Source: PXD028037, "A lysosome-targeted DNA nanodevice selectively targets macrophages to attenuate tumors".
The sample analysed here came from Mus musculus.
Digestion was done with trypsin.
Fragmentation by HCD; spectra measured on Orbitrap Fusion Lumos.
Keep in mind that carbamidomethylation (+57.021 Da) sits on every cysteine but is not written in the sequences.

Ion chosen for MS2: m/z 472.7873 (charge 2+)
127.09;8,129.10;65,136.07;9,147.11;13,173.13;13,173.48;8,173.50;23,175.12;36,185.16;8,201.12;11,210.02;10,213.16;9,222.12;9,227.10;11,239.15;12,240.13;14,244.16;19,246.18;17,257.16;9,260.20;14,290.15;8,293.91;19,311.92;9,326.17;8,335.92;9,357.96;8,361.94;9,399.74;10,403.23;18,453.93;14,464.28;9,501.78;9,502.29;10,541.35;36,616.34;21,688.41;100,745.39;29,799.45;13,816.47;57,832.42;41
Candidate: KQFGPLVR
Posterior probability: 99%
Formula: C44H73N13O10
Theoretical neutral mass: 943.5603 Da
Explained intensity: 39%
Bonds covered: 4 of 7
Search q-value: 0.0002
Order taken from the database: G4-V7
Fragment ions: y6 (688.41); y7 (816.47); y1 (175.12); y5 (541.35); b2-17 (240.13); y7-17 (799.45); b2-18 (239.15); parent-17(2+) (464.28); b2 (257.16); b4-18(2+) (222.12)